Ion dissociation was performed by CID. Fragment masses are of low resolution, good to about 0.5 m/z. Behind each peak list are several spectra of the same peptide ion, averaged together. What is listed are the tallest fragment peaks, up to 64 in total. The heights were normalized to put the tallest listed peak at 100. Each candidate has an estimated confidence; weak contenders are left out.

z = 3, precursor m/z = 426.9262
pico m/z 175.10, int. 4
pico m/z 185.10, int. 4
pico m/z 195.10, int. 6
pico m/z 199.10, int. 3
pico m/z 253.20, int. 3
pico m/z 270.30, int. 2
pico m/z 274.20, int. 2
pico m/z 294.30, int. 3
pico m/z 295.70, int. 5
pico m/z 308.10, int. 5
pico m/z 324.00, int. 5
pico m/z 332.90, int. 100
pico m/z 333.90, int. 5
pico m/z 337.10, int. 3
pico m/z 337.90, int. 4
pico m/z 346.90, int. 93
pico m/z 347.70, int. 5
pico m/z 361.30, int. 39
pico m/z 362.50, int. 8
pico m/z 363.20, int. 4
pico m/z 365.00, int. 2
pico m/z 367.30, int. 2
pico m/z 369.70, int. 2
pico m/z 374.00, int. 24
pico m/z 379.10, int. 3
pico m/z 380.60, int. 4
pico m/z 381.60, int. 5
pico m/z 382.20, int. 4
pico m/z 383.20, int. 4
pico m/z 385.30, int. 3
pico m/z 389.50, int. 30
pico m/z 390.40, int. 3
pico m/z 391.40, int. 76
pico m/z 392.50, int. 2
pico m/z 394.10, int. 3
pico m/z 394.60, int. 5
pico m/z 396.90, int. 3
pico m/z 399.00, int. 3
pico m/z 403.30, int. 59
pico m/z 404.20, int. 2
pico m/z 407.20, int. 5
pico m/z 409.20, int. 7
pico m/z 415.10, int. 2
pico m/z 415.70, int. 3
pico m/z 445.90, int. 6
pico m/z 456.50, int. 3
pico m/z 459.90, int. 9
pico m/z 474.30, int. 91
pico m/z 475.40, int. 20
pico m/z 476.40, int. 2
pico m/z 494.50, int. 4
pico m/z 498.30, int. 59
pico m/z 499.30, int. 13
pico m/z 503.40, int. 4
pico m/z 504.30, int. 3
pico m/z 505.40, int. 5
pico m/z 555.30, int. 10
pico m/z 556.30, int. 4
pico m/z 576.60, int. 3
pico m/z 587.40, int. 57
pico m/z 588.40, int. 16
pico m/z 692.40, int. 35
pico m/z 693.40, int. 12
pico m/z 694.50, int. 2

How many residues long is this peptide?
Number of residues: 11.

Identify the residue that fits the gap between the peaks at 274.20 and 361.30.
The match is serine (S): gap 87.10, residue mass 87.03.

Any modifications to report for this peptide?
None.

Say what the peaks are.
175.10 = y1, 274.20 = y2, 361.30 = y3, 474.30 = y4, 587.40 = y5, 391.40 = y7(2+), 389.50 = y10(3+), 498.30 = b4, 555.30 = b5, 692.40 = b6, 346.90 = b6(2+), 403.30 = b7(2+), 459.90 = b8(2+), 253.20 = b2-17, 475.40 = y4 M+1, 499.30 = b4 M+1, 556.30 = b5 M+1, 588.40 = y5 M+1, 693.40 = b6 M+1

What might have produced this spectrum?
IRIDGHLISVR
Conf.: 0.99

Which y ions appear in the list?
y1, y2, y3, y4, y5, y7 and y10.

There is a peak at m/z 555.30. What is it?
The ion b5 gives the peak at m/z 555.30; it corresponds to the first 5 residues (IRIDG), charge 1+.

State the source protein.
Ribosomal large subunit pseudouridine synthase B (rluB, P37765), residues 50 to 60.

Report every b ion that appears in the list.
b4, b5, b6, b7 and b8.